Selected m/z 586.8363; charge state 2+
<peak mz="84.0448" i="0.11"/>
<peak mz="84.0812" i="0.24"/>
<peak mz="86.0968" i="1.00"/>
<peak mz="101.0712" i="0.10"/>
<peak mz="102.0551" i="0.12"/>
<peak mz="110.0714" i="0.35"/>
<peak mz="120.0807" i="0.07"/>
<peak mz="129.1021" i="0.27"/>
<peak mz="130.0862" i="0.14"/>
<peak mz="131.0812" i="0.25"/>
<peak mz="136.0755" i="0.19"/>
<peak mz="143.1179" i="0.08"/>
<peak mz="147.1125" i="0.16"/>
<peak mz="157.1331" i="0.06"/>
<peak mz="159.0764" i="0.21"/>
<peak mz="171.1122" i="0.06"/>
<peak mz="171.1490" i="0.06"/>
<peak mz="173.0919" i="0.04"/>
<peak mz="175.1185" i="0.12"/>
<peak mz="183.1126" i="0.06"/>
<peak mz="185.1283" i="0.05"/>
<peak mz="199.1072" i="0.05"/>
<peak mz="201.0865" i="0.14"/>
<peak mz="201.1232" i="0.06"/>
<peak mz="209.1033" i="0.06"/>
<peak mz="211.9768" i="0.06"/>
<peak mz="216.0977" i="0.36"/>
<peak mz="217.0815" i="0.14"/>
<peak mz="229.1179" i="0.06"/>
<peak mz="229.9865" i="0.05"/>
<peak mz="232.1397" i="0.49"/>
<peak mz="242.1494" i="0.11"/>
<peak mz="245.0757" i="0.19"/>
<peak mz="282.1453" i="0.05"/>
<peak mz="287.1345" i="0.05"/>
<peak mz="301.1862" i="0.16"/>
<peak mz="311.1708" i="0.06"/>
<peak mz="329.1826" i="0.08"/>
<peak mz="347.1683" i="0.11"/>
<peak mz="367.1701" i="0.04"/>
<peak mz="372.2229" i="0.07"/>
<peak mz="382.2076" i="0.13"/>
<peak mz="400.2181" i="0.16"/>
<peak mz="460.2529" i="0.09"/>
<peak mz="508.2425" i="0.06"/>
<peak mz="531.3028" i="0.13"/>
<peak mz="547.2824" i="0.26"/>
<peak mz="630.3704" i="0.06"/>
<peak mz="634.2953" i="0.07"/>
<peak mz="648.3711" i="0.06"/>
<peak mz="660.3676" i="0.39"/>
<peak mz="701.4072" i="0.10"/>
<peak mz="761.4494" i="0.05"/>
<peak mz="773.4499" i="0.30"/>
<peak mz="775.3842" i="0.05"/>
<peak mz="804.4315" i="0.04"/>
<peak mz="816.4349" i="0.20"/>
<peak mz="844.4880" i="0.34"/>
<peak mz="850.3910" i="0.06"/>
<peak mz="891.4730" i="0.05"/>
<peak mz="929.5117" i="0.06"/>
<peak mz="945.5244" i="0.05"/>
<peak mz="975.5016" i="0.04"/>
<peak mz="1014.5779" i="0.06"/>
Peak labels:
ion	m/z
y1	175.1185
y2	232.1397
y3	347.1683
y4	460.2529
y5	547.2824
y6	660.3676
y7	773.4499
y8	844.4880
b2	159.0764
b3	216.0977
b4	329.1826
b5	400.2181
b4-H2O	311.1708
b5-H2O	382.2076
a2	131.0812
a4	301.1862
a5	372.2229
int GL-CO	143.1179
int LA-CO	157.1331
int GL	171.1122
int LS-H2O	183.1126
int LA	185.1283
int LS	201.1232
int LN[Deamidated]	229.1179
int AGL	242.1494
immonium L/I	86.0968
Possible identities: {"SAGLAILSLN[Deamidated]GR": 0.99}
Calculated mass: 1171.6561 Da
Matched intensity: 57%
Neutral mass: 1171.658 Da
Order not shown by the fragments: S1-A2

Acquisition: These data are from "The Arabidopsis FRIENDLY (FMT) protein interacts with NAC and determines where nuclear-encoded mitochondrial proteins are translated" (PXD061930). organism=Arabidopsis thaliana. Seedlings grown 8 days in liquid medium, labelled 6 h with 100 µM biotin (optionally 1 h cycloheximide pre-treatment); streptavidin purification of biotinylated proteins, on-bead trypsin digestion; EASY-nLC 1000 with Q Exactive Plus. Sample details: material: seedlings; time: 8 days growth, 6 h biotin labelling; medium: liquid medium; extract: streptavidin-purified biotinylated proteins, on-bead trypsin digest. Protease: trypsin. The spectra were recorded on Q Exactive Plus.